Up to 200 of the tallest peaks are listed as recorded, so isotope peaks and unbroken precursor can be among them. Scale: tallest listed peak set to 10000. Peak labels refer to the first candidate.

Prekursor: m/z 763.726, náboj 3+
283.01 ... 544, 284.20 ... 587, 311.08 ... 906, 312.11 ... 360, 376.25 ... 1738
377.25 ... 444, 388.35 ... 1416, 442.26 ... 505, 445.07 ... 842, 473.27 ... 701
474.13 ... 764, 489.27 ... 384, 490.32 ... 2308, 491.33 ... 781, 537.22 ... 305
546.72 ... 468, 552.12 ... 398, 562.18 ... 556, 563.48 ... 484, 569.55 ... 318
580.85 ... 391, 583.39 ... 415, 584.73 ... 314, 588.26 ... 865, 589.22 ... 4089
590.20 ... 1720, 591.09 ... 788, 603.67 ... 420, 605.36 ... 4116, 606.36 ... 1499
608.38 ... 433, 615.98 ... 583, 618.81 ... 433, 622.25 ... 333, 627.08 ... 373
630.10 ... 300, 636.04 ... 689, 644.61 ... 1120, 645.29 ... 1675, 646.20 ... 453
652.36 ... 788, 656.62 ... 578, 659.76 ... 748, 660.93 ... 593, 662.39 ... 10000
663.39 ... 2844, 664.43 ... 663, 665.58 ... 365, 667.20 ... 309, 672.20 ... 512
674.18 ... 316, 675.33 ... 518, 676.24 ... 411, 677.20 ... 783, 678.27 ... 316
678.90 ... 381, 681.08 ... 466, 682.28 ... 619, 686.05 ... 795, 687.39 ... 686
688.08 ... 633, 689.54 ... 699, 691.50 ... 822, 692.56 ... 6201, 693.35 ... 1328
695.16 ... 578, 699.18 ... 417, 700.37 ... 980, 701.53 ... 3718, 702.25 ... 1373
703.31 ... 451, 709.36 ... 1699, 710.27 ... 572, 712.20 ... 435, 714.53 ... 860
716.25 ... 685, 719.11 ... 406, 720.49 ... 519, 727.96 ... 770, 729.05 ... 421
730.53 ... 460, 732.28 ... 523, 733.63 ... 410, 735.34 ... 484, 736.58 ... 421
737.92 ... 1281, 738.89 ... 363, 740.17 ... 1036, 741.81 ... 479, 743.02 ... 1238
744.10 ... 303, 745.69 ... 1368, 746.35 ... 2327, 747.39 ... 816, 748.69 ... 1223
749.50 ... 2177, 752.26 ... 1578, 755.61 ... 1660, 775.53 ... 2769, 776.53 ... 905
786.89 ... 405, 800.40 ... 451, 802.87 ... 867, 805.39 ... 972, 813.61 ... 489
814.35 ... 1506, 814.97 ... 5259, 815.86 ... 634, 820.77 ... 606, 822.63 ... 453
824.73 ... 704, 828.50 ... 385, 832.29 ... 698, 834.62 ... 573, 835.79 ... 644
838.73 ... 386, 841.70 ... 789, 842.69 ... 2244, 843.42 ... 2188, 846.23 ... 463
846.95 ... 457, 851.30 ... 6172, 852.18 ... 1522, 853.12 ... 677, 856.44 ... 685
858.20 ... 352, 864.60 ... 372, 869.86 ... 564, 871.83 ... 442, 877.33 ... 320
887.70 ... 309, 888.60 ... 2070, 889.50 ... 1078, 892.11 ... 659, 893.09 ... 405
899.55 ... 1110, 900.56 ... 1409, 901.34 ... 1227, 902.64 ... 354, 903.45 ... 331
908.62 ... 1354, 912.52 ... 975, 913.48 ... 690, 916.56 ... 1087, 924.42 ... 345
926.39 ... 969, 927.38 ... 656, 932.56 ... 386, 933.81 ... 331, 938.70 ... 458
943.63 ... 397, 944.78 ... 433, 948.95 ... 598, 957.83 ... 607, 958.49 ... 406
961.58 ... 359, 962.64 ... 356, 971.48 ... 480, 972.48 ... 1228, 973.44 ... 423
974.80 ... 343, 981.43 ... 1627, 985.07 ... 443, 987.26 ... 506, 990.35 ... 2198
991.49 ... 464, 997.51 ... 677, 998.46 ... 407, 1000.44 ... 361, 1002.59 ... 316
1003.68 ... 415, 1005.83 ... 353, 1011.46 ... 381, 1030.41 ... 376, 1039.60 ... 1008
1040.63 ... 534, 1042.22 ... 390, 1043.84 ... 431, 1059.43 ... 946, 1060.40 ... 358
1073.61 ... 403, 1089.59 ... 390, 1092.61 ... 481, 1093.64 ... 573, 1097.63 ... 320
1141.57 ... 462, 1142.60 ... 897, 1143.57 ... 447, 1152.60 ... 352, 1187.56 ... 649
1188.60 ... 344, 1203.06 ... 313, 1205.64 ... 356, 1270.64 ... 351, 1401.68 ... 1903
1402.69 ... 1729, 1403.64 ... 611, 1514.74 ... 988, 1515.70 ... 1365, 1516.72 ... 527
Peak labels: 662.39 is y4; 692.56 is b11-H2O++; 851.30 is y13++; 605.36 is y3; 589.22 is b4; 701.53 is b11++; 663.39 is y4 13C; 775.53 is y5; 490.32 is y2; 990.35 is y15++; 888.60 is y6; 1401.68 is b11; 376.25 is y1; 1402.69 is b11 13C; 590.20 is b4 13C; 814.35 is b13++; 606.36 is y3 13C; 388.35 is y5++; 900.56 is b15++; 908.62 is y14++; 899.55 is y14-H2O++; 889.50 is y6 13C; 1514.74 is b12; 912.52 is b7; 805.39 is b13-H2O++; 1059.43 is b8; 311.08 is b2; 776.53 is y5 13C; 802.87 is y12++; 491.33 is y2 13C; 474.13 is b3; 913.48 is b7 13C; 1187.56 is b9; 377.25 is y1 13C; 1060.40 is b8 13C; 1188.60 is b9 13C
Ranked matches:
1. FYYDPPEFQTIIIGDNK[+229.1629] (firm)
Elemental formula: C106[13C]4H158N21[15N]O31
Calculated monoisotopic mass: 2288.1568 Da
Matched intensity: 40%
Cleavages seen: 13 of 16
Protein match: Histone PARylation factor 1 (HPF1, Q9NWY4)
Position in protein: 108-124
Precursor neutral mass: 2288.156 Da
Stretches of unproven order: F1-Y2, P6-E7, T10-I11

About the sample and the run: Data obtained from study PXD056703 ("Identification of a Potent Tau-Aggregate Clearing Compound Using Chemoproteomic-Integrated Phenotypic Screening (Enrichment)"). Sampled organism(s): Homo sapiens. Chemoproteomic target identification for a tau-aggregate clearing compound: SH-SY5Y cells were treated with photoaffinity/alkyne probe compounds with or without excess competitor compound, and probe-labelled proteins were enriched and quantified by TMT multiplexing. The study aims to find the protein targets (e.g. ER thioredoxin-domain proteins) that mediate tau aggregate clearance. Sample details: strain: SH-SY5Y; material: cell lysate; extract: streptavidin enrichment of probe-labelled proteins. Peptides were produced with trypsin as the protease. The peptide ions were fragmented by CID; the mass spectrometer was Orbitrap Fusion Lumos. Fragment masses are of low resolution, good to about 0.5 m/z.